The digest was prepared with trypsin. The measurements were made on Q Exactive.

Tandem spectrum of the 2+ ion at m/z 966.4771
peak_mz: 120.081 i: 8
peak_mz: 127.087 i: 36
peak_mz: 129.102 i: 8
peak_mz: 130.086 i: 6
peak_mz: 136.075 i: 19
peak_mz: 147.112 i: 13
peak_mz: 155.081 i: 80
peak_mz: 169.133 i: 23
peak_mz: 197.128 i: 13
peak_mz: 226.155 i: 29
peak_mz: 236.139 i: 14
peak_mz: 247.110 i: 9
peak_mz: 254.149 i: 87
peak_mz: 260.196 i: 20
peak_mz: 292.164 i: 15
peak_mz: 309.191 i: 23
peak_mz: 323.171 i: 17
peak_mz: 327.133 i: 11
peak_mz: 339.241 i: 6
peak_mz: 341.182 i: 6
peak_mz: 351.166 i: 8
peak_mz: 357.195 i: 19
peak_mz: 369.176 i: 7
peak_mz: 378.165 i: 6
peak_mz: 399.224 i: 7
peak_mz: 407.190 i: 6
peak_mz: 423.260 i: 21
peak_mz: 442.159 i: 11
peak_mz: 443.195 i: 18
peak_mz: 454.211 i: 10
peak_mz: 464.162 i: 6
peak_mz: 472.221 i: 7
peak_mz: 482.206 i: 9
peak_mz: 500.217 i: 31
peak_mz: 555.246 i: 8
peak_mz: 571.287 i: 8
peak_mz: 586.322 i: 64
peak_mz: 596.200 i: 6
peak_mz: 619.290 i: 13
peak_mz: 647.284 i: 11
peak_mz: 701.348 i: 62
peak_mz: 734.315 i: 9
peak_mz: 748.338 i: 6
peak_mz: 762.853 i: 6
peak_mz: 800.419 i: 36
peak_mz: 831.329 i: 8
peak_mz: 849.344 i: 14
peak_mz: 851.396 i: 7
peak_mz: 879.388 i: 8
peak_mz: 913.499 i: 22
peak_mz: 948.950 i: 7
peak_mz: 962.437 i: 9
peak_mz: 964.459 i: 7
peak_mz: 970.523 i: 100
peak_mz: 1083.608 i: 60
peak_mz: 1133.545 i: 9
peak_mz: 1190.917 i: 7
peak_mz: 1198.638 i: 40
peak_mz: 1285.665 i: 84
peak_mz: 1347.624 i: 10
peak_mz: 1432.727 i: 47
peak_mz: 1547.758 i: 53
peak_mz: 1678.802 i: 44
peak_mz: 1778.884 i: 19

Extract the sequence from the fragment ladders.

The precursor has m/z 966.4771 and charge 2+, which gives a neutral mass of 1930.940 Da.

y ladder, starting at 19.018 for water plus a proton, read from the C-terminus:
y1 147.112: +128.094 = K
y2 260.196: +113.084 = L/I
y3 423.260: +163.064 = Y
y4 586.322: +163.062 = Y
y5 701.348: +115.026 = D
y6 800.419: +99.071 = V
y7 913.499: +113.080 = L/I
y8 970.523: +57.024 = G
y9 1083.608: +113.085 = L/I
y10 1198.638: +115.030 = D
y11 1285.665: +87.027 = S
y12 1432.727: +147.062 = F
y13 1547.758: +115.031 = D
y14 1678.802: +131.044 = M
Beyond the last y ion, up to the whole peptide (MH+): 253.14 = possibly P + R (order not shown)

b ions read from the N-terminal end; the starting point is a proton (1.007):
b2 155.081: +154.074 = possibly G + P (order not shown)
b3 254.149: +99.068 = V
b5 500.217: +246.068 = possibly D + M (order not shown)
b6 647.284: +147.067 = F
b7 734.315: +87.031 = S
b8 849.344: +115.029 = D

Partial sequence: [154.074 Da]VMDFSDLGLVDYYLK. I and L are not distinguished.

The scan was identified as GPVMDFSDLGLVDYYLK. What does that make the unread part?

The gap of 154.074 is GP, calculated 154.074.
Its calculated mass is 1930.939 Da, and the precursor gives 1930.940.

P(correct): 99%
Peak labels: y8 at 970.523, b3 at 254.149, y11 at 1285.665, b2 at 155.081, y4 at 586.322, y5 at 701.348, y9 at 1083.608, y13 at 1547.758, y12 at 1432.727, y14 at 1678.802, y10 at 1198.638, a2 at 127.087, y6 at 800.419, b5 at 500.217, a3 at 226.155, PV-CO internal at 169.133, y7 at 913.499, y3 at 423.260, y2 at 260.196, imm Y at 136.075, PVMD internal at 443.195, b8 at 849.344, b3-H2O at 236.139, y1 at 147.112, PV internal at 197.128, a6 at 619.290, DYY internal at 442.159, b6 at 647.284, YY internal at 327.133, b5-H2O at 482.206, b7 at 734.315, y1-H2O at 129.102, imm F at 120.081, b8-H2O at 831.329, DYYL internal at 555.246, a5 at 472.221, DLGL internal at 399.224, VDY internal at 378.165, y1-NH3 at 130.086